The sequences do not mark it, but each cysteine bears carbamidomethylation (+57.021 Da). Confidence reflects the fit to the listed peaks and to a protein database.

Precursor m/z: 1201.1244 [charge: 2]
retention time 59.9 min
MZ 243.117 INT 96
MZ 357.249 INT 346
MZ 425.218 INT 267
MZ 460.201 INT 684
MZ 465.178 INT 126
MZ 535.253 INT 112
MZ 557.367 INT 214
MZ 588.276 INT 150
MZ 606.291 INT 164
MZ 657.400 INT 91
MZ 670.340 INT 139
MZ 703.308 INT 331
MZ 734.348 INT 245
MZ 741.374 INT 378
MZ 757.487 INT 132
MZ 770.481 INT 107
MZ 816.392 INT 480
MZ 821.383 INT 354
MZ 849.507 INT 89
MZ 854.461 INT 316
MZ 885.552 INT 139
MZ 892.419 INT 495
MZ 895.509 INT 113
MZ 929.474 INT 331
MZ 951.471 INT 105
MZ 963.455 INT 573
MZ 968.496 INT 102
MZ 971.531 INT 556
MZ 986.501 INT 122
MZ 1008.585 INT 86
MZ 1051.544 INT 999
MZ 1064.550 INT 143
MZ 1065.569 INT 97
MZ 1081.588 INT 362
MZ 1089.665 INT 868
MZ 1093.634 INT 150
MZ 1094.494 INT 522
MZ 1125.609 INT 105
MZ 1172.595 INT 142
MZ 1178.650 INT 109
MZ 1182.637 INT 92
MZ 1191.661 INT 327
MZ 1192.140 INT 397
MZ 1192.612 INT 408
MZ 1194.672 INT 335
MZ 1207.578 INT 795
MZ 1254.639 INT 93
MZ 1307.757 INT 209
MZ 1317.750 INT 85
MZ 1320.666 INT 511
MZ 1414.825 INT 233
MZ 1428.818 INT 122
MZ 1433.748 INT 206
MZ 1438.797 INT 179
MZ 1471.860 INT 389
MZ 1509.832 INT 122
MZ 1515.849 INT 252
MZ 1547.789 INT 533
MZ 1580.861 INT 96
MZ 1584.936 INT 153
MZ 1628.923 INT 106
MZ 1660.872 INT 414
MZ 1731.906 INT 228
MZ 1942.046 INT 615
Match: WLCPLALNLILMAASGAACEVK (confidence 99%)
Modifications: only the fixed ones
Elemental formula: C107H177N27O29S3
Monoisotopic mass: 2400.2368 Da
Bond coverage: 15 of 21
Neutral mass: 2400.234 Da
Stretches of unproven order: W1-L2, P4-L5, G16-A17, C19-K22
Assignments: 460.201 [b3], 535.253 [y4], 588.276 [y5-18], 606.291 [y5], 670.340 [b5], 734.348 [y7], 741.374 [b6], 821.383 [y8], 854.461 [b7], 892.419 [y9], 951.471 [b8-17], 963.455 [y10], 968.496 [b8], 971.531 [y19^2], 1051.544 [y20^2], 1064.550 [b9-17], 1081.588 [b9], 1094.494 [y11], 1192.612 [p-17^2], 1194.672 [b10], 1207.578 [y12], 1307.757 [b11], 1320.666 [y13], 1433.748 [y14], 1438.797 [b12], 1509.832 [b13], 1547.789 [y15], 1580.861 [b14], 1660.872 [y16], 1731.906 [y17], 1942.046 [y19]

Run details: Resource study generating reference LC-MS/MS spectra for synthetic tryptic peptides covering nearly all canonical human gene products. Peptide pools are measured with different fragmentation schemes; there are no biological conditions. Sample details: run type: standard. Ions fragmented via HCD. Source: synthetic peptides.